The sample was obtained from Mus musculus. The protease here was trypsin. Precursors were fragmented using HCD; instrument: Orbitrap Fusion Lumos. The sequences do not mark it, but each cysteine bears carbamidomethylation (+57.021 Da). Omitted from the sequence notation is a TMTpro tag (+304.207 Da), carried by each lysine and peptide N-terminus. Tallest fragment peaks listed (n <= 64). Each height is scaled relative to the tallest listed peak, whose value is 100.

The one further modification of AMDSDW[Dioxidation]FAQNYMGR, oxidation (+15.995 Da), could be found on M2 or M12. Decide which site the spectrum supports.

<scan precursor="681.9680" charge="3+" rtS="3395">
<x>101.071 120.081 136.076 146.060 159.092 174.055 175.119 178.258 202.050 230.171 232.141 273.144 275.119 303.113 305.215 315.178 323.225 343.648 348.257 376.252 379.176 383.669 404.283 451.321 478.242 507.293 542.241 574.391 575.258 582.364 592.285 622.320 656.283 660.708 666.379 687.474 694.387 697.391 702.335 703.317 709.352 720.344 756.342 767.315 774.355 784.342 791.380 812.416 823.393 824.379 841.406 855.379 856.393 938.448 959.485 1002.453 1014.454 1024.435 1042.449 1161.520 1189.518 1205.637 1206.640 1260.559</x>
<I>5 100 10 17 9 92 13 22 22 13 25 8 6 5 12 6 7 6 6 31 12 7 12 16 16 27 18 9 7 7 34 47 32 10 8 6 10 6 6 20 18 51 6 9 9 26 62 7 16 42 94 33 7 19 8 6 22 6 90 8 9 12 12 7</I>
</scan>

b3 at 622.320, b5 at 824.379 and b6 at 1042.449: consistent with M12, not with M2. With the modification at M12, the peptide reads AMDSDW[Dioxidation]FAQNYM[Oxidation]GR.

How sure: 90%
Fragment annotation: 120.081 (imm F); 1042.449 (b6); 791.380 (y7-CH4SO); 720.344 (y6-CH4SO); 622.320 (b3); 824.379 (b5); 592.285 (y5-CH4SO); 855.379 (y7); 656.283 (y5); 376.252 (b1); 507.293 (b2); 784.342 (y6); 232.141 (y2); 1014.454 (a6); 938.448 (y8-CH4SO); 542.241 (y4); 709.352 (b4); 478.242 (y4-CH4SO); 175.119 (y1); 305.215 (whole tag); 379.176 (y3); 136.076 (imm Y); 159.092 (imm W); 767.315 (y6-NH3); 1189.518 (b7); 1161.520 (a7); 1260.559 (b8); 1002.453 (y8); 1024.435 (b6-H2O); 348.257 (a1); 315.178 (y3-CH4SO); 101.071 (imm Q)